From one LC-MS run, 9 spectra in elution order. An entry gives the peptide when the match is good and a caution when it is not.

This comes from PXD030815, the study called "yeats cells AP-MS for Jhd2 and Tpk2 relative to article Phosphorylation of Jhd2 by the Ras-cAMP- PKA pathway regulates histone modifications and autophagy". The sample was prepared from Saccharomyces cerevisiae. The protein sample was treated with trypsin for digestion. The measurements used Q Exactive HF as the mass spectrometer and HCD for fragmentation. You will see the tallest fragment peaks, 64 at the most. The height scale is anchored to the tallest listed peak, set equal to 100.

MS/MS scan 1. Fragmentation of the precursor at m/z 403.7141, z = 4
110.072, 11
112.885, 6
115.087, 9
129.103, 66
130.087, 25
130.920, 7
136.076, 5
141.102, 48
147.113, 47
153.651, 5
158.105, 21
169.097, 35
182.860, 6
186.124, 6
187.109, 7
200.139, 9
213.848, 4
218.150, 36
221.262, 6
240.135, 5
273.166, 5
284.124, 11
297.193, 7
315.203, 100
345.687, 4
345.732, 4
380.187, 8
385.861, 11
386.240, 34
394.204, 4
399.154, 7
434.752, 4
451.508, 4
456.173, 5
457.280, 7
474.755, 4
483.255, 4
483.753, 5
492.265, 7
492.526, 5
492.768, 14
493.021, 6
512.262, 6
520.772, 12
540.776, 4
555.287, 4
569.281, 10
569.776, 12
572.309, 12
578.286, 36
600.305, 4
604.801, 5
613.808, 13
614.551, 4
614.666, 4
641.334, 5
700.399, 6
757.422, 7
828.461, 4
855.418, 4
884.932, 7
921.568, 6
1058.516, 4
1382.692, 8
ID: [+57.0215]-KKDEAKPADDAAPAK
How sure: tentative, 55%
Alternatives: K[+57.0215]KDEAKPADDAAPAK, doubtful, 10%
The fragments leave the site open.
Neutral mass: 1610.827 Da
What each peak is for the first candidate: 129.103 -> y1-H2O | 130.087 -> y1-NH3 | 141.102 -> internal-PA-CO | 147.113 -> y1 | 158.105 -> y3++ | 169.097 -> internal-PA | 186.124 -> b1 | 200.139 -> y2-H2O | 218.150 -> y2 | 240.135 -> internal-AAP | 284.124 -> internal-PAD | 297.193 -> b2-NH3 | 315.203 -> y3 | 385.861 -> b10+++ | 386.240 -> y4 | 399.154 -> internal-PADD | 457.280 -> y5 | 483.255 -> y10-H2O++ | 483.753 -> y10-NH3++ | 492.265 -> y10++ | 512.262 -> b9-NH3++ | 520.772 -> b9++ | 569.281 -> b10-H2O++ | 569.776 -> b10-NH3++ | 572.309 -> y6 | 578.286 -> b10++ | 604.801 -> b11-H2O++ | 613.808 -> b11++ | 757.422 -> b6 | 855.418 -> y9

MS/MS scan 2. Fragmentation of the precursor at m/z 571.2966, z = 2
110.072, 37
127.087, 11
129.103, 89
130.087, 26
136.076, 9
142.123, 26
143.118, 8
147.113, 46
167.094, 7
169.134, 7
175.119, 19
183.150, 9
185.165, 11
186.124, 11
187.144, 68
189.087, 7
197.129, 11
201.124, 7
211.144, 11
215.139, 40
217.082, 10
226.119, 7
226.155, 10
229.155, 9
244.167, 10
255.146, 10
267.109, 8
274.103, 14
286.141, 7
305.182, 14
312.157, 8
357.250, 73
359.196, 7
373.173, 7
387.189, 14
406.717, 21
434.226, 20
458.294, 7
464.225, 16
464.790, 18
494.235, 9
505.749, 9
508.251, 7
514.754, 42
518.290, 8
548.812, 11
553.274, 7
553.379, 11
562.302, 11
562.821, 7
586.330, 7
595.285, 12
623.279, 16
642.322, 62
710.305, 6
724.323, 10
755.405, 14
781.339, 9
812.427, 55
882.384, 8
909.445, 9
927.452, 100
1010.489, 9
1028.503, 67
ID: ITDGLAHESAK
How sure: confident, 99%
Mods: none
Calculated mass: 1140.5775 Da
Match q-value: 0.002
Neutral mass: 1140.579 Da
Specificity: one end was not made by the enzyme
What each peak is: 110.072 -> immonium H | 129.103 -> y1-H2O | 130.087 -> y1-NH3 | 147.113 -> y1 | 187.144 -> a2 | 189.087 -> internal-TD-CO | 197.129 -> b2-H2O | 201.124 -> y2-NH3 | 215.139 -> b2 | 217.082 -> internal-TD | 267.109 -> internal-HE | 274.103 -> internal-TDG | 286.141 -> internal-DGL | 305.182 -> y3 | 312.157 -> b3-H2O | 359.196 -> a4 | 387.189 -> b4 | 406.717 -> y8++ | 434.226 -> y4 | 505.749 -> y10-H2O++ | 514.754 -> y10++ | 553.274 -> y5-H2O | 642.322 -> y6 | 755.405 -> y7 | 812.427 -> y8 | 909.445 -> y9-H2O | 927.452 -> y9 | 1010.489 -> y10-H2O | 1028.503 -> y10

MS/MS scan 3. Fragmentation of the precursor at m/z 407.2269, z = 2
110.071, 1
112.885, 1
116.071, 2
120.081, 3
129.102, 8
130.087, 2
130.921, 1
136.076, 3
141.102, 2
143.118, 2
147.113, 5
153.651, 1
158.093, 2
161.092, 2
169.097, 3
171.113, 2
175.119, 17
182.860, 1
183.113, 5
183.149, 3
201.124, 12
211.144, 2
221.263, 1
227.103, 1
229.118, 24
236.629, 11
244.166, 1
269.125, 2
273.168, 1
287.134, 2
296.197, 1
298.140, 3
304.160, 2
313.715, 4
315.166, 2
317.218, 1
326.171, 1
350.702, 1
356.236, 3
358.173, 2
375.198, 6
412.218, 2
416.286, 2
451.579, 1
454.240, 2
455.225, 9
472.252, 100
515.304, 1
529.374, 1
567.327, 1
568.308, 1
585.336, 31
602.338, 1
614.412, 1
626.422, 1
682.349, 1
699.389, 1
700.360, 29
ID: IDIPAER
How sure: confident, 99%
Mods: none
Calculated mass: 812.4392 Da
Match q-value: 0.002
Neutral mass: 812.439 Da
Specificity: one end was not made by the enzyme
What each peak is: 141.102 -> internal-PA-CO | 158.093 -> y1-NH3 | 169.097 -> internal-PA | 175.119 -> y1 | 183.149 -> internal-IP-CO | 201.124 -> a2 | 211.144 -> internal-IP | 229.118 -> b2 | 236.629 -> y4++ | 287.134 -> y2-NH3 | 298.140 -> internal-PAE | 304.160 -> y2 | 326.171 -> internal-DIP | 358.173 -> y3-NH3 | 375.198 -> y3 | 454.240 -> y4-H2O | 455.225 -> y4-NH3 | 472.252 -> y4 | 567.327 -> y5-H2O | 568.308 -> y5-NH3 | 585.336 -> y5 | 682.349 -> y6-H2O | 700.360 -> y6

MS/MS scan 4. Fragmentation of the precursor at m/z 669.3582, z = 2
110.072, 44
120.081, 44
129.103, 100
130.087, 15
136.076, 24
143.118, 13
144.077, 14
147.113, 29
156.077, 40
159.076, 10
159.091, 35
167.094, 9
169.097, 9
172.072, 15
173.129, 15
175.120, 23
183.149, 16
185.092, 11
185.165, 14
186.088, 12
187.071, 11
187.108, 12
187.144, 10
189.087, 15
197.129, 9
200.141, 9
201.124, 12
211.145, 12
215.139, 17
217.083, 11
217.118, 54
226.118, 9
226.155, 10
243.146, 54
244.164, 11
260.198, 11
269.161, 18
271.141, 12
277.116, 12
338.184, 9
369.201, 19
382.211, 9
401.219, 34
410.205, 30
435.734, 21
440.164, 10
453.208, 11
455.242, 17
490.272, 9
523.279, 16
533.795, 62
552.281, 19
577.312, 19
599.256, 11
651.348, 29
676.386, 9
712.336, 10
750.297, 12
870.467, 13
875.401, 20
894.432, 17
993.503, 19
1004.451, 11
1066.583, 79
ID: SLHDVVENVKPT
How sure: confident, 99%
Mods: none
Calculated mass: 1336.6987 Da
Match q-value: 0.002
Neutral mass: 1336.702 Da
Specificity: one end was not made by the enzyme
What each peak is: 110.072 -> immonium H | 173.129 -> a2 | 201.124 -> b2 | 217.118 -> y2 | 338.184 -> b3 | 453.208 -> b4 | 552.281 -> b5 | 651.348 -> b6 | 894.432 -> b8 | 993.503 -> b9

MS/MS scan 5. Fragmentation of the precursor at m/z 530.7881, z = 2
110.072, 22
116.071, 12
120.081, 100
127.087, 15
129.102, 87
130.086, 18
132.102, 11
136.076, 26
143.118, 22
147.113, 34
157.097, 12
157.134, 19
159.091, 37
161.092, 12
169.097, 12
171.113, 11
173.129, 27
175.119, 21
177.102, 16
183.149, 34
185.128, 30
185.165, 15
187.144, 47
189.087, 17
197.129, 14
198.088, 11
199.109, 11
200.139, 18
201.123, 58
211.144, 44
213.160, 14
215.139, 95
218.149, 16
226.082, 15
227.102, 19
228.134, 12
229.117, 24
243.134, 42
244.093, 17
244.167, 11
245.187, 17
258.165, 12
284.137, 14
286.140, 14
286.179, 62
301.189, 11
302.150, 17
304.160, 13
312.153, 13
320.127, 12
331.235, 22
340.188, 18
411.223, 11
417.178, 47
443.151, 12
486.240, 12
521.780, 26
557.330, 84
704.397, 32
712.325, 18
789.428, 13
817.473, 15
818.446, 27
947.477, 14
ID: QDIFPELAK
How sure: confident, 99%
Mods: none
Calculated mass: 1059.5601 Da
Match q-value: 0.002
Neutral mass: 1059.562 Da
Specificity: one end was not made by the enzyme
What each peak is: 120.081 -> immonium F | 129.102 -> y1-H2O | 130.086 -> y1-NH3 | 147.113 -> y1 | 200.139 -> y2-H2O | 201.123 -> y2-NH3 | 218.149 -> y2 | 226.082 -> b2-H2O | 244.093 -> b2 | 331.235 -> y3 | 340.188 -> internal-PEL | 411.223 -> internal-PELA | 486.240 -> b4-H2O | 521.780 -> precursor-H2O++ | 557.330 -> y5 | 704.397 -> y6 | 712.325 -> b6-H2O | 817.473 -> y7

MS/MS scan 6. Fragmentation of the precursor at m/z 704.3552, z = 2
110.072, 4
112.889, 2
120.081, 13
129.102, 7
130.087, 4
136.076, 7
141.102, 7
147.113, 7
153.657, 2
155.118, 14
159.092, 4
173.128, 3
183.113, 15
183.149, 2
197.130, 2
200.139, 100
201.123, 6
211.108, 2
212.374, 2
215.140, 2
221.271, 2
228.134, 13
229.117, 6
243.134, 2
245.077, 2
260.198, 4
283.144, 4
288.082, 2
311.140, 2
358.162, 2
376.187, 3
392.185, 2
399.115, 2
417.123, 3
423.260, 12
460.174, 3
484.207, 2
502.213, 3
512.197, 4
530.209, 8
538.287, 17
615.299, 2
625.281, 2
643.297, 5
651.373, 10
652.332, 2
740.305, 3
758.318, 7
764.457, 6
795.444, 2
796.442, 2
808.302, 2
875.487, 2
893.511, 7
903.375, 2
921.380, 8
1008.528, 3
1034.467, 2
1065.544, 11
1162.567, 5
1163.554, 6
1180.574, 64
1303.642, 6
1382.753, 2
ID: NIN[+0.9840]GDELIDYLK
How sure: confident, 99%
Mods: deamidation on N3
Calculated mass: 1406.6929 Da
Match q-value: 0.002
Neutral mass: 1406.696 Da
What each peak is: 129.102 -> y1-H2O | 130.087 -> y1-NH3 | 136.076 -> immonium Y | 147.113 -> y1 | 200.139 -> a2 | 201.123 -> internal-IN[+0.9840]-CO | 211.108 -> b2-NH3 | 215.140 -> internal-EL-CO | 228.134 -> b2 | 229.117 -> internal-IN[+0.9840] | 243.134 -> internal-EL | 245.077 -> internal-DE | 260.198 -> y2 | 288.082 -> internal-N[+0.9840]GD | 358.162 -> internal-DEL | 392.185 -> internal-IDY | 417.123 -> internal-N[+0.9840]GDE | 423.260 -> y3 | 538.287 -> y4 | 651.373 -> y5 | 740.305 -> b7-NH3 | 764.457 -> y6 | 875.487 -> y7-H2O | 893.511 -> y7 | 1008.528 -> y8 | 1065.544 -> y9 | 1162.567 -> y10-H2O | 1163.554 -> y10-NH3 | 1180.574 -> y10

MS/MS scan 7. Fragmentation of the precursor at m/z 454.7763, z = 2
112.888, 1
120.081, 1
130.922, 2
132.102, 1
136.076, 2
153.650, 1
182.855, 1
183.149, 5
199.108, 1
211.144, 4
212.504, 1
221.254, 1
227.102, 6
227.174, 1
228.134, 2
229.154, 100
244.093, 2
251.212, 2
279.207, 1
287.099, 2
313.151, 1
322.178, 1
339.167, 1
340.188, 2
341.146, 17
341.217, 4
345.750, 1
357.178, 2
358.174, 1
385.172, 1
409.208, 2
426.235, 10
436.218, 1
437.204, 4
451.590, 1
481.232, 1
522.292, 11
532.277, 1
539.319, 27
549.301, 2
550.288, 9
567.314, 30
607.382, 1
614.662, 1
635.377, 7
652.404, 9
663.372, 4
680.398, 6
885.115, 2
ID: LPENLLPL
How sure: confident, 98%
Mods: none
Calculated mass: 907.5379 Da
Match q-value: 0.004
Neutral mass: 907.538 Da
Specificity: one end was not made by the enzyme
What each peak is: 132.102 -> y1 | 183.149 -> a2 | 199.108 -> internal-PE-CO | 211.144 -> b2 | 227.102 -> internal-PE | 227.174 -> internal-LL | 228.134 -> internal-NL | 229.154 -> y2 | 244.093 -> internal-EN | 322.178 -> b3-H2O | 339.167 -> internal-ENL-H2O | 340.188 -> b3 | 341.146 -> internal-PEN | 341.217 -> internal-NLL | 357.178 -> internal-ENL | 436.218 -> b4-H2O | 437.204 -> b4-NH3 | 539.319 -> a5 | 549.301 -> b5-H2O | 550.288 -> b5-NH3 | 567.314 -> b5 | 652.404 -> a6 | 663.372 -> b6-NH3 | 680.398 -> b6

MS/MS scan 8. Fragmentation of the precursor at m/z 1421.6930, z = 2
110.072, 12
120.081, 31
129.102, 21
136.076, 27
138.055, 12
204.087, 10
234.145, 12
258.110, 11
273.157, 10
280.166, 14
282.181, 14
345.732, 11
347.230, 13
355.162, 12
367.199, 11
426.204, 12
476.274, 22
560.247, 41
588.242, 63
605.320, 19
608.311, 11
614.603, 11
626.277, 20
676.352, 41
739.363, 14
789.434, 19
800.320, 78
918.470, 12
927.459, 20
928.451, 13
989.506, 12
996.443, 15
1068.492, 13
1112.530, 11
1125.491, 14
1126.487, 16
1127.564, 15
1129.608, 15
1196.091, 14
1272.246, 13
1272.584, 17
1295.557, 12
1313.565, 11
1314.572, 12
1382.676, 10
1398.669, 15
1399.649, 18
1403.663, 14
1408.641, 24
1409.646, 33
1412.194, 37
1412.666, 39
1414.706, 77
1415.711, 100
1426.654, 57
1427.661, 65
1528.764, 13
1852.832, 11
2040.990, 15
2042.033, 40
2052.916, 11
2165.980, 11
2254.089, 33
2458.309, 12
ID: FSSEHPDPVETSIPEQ[+0.9840]AAEIAEELSK at M+1
How sure: fairly confident, 90%
Mods: deamidation on Q16
Calculated mass: 2840.3240 Da
Neutral mass: 2841.371 Da (M+1 peak)
What each peak is: 110.072 -> immonium H | 120.081 -> immonium F | 129.102 -> y1-H2O | 234.145 -> y2 | 347.230 -> y3 | 476.274 -> y4 | 560.247 -> a5 | 588.242 -> b5 | 605.320 -> y5 | 676.352 -> y6 | 789.434 -> y7 | 800.320 -> b7 | 918.470 -> y8 | 989.506 -> y9 | 996.443 -> b9 | 1125.491 -> b10 | 1126.487 -> b10 isotope | 1127.564 -> y21++ | 1196.091 -> y22++ | 1295.557 -> b12-H2O | 1313.565 -> b12 | 1314.572 -> b12 isotope | 1398.669 -> y13-NH3 | 1408.641 -> b13-H2O | 1409.646 -> b13-H2O isotope | 1412.666 -> precursor-NH3++ | 1415.711 -> y13 | 1426.654 -> b13 | 1427.661 -> b13 isotope | 1528.764 -> y14 | 1852.832 -> b17 | 2042.033 -> y19 | 2052.916 -> b19 | 2165.980 -> b20 | 2254.089 -> y21

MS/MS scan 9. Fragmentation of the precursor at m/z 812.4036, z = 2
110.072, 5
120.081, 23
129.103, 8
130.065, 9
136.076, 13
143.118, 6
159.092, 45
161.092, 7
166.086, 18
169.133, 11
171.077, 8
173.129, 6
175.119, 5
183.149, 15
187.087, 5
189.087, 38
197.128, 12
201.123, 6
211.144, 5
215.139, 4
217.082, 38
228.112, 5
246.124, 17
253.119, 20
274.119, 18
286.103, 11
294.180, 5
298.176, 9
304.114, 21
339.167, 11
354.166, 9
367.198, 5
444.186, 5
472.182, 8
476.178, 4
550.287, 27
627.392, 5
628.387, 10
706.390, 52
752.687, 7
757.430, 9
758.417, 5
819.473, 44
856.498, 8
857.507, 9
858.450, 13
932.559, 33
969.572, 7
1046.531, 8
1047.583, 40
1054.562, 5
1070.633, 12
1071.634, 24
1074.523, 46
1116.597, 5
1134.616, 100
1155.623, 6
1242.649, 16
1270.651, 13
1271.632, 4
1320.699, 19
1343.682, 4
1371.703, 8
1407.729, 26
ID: SESWSDLLRPVTSF
How sure: confident, 99%
Mods: none
Calculated mass: 1622.7940 Da
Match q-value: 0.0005
Neutral mass: 1622.793 Da
Specificity: one end was not made by the enzyme
What each peak is: 120.081 -> immonium F | 159.092 -> immonium W | 166.086 -> y1 | 169.133 -> internal-PV-CO | 173.129 -> internal-VT-CO | 189.087 -> a2 | 197.128 -> internal-PV | 201.123 -> internal-VT | 217.082 -> b2 | 246.124 -> internal-SW-CO | 253.119 -> y2 | 274.119 -> internal-SW | 286.103 -> b3-H2O | 298.176 -> internal-PVT | 304.114 -> b3 | 354.166 -> y3 | 472.182 -> b4-H2O | 476.178 -> internal-SWSD | 550.287 -> y5 | 706.390 -> y6 | 819.473 -> y7 | 932.559 -> y8 | 1046.531 -> a9 | 1047.583 -> y9 | 1074.523 -> b9 | 1116.597 -> y10-H2O | 1134.616 -> y10 | 1242.649 -> a11 | 1270.651 -> b11 | 1320.699 -> y11 | 1371.703 -> b12 | 1407.729 -> y12